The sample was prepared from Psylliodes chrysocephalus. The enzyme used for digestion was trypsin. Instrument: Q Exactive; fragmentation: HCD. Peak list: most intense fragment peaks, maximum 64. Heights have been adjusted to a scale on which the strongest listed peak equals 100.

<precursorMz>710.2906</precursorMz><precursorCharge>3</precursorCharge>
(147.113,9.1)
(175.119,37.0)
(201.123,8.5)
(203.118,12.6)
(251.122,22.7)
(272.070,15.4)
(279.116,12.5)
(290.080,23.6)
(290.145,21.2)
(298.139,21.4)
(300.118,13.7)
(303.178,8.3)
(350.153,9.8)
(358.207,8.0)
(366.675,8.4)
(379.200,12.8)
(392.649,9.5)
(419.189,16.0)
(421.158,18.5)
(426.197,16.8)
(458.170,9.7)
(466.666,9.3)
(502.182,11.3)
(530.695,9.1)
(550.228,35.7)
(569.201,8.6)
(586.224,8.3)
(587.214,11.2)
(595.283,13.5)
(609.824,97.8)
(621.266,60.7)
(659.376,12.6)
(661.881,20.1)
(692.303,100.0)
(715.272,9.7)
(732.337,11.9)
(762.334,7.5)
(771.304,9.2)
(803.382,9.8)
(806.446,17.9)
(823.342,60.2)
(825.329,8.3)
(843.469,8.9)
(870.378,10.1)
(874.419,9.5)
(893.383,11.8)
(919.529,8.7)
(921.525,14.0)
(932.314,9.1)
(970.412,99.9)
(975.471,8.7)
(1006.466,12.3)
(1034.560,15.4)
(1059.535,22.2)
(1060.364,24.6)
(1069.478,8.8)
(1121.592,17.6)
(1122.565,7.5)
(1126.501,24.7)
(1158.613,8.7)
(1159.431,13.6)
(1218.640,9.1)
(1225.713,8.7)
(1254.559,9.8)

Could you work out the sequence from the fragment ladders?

At charge 3+, a precursor m/z of 710.2906 gives a neutral mass of 2127.850 Da.

y ladder as read from the C-terminus, with water plus a proton (19.018) as the base:
y1 175.119: +156.101 = R
y2 290.145: +115.026 = D
y3 419.189: +129.044 = E
y4 550.228: +131.039 = M
y5 621.266: +71.038 = A
y6 692.303: +71.037 = A
y7 823.342: +131.039 = M
y8 970.412: +147.070 = F
y9 1069.478: +99.066 = V
y10 1126.501: +57.023 = G
y ion 1254.559: +128.058 = maybe Q, or A + G; order not shown
Going from the last y ion to the whole peptide (MH+): 874.30 = a gap of unknown composition

The b ladder begins at 1.007 (a proton) and is read from the N-terminus:
b2 290.080: +289.073 = maybe C(+57.02) + E; order not shown
b4 458.170: +168.090 = maybe A + P; order not shown
b5 587.214: +129.044 = E
b6 715.272: +128.058 = Q
b8 932.314: +217.042 = maybe C(+57.02) + G; order not shown

Across the two ladders, b 715.272 to the complement of y 1254.559: 160.03 = C(+57.02)
Across the two ladders, b 932.314 to the complement of y 1254.559: 57.01 = G
Across the two ladders, b 932.314 to the complement of y 1126.501: 71.05 = A

These steps get as far as (289.073 Da)(168.090 Da)EQC[+57.0215]GAGVFMAAMEDR, leaving the gaps open.

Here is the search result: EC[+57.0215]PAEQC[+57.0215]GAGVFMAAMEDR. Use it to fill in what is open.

EC[+57.0215] weighs 289.073, for the gap of 289.073.
PA weighs 168.090, for the gap of 168.090.
Peptide mass: 2127.848 Da (calculated).

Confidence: very strong
Annotated peaks: 175.119 y1 | 251.122 internal FM-CO | 272.070 b2-H2O | 279.116 internal FM | 290.080 b2 | 290.145 y2 | 298.139 internal PAE | 350.153 internal FMA | 419.189 y3 | 426.197 internal PAEQ | 458.170 b4 | 550.228 y4 | 569.201 b5-H2O | 586.224 internal PAEQC[+57.0215] | 587.214 b5 | 621.266 y5 | 692.303 y6 | 715.272 b6 | 823.342 y7 | 932.314 b8 | 970.412 y8 | 1069.478 y9 | 1126.501 y10 | 1254.559 y12
Likely interfering peptide: SDPSDLSNLITMK (2+, m/z 710.85): 147.113 y1 | 300.118 b3 | 379.200 y3 | 806.446 y7 | 919.529 y8 | 1034.560 y9 | 1121.592 y10 | 1218.640 y11